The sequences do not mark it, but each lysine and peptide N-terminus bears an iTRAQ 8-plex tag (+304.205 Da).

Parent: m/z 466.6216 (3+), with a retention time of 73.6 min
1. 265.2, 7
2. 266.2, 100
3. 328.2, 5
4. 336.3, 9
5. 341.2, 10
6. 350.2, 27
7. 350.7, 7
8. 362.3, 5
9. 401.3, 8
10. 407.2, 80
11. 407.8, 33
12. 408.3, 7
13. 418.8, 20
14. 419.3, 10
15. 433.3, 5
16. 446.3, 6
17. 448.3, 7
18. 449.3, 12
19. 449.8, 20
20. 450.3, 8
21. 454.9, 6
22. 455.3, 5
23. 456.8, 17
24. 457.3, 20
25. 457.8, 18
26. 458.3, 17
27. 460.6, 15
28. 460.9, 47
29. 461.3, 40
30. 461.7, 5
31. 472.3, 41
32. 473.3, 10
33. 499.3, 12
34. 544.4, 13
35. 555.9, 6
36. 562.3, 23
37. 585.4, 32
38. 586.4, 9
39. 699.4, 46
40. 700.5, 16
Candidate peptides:
1) GVTHNIALLR - 0.99
Mods: only the fixed ones
Mass error: -2.0 ppm
Intensity explained: 55%
Bond coverage: 7 of 9
Source protein: Propionyl-CoA carboxylase alpha chain, mitochondrial (PCCA, P05165)
Protein's organism: Homo sapiens
Precursor neutral mass: 1396.843 Da
Order taken from the database: H4-N5, L9-R10
Annotation: 407.2 is b5^2+ | 460.9 is p-18^3+ | 699.4 is y6 or b4 | 472.3 is y4 | 461.3 is b2 | 585.4 is y5 | 350.2 is y6^2+ or b4^2+ | 562.3 is b3 | 418.8 is y7^2+ | 544.4 is b3-18 | 499.3 is b7^2+ | 473.3 is y4 isotope | 586.4 is y5 isotope | 401.3 is y3 | 454.9 is b6-18^2+ | 555.9 is b8^2+ | 362.3 is b1 | 433.3 is a2

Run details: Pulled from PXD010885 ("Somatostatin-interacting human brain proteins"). Source organism: Homo sapiens. Sample conditions: material: brain frontal lobe extract; clinical group: non-dementia postmortem; extract: streptavidin affinity capture eluate with biotinylated somatostatin peptide baits; mixed baits: SST28, SST14, SST14Δ7–10 control. Digested with trypsin. Tandem mass spectra were obtained on Orbitrap Fusion ETD by means of CID fragmentation. Fragment masses are of low resolution, good to about 0.5 m/z.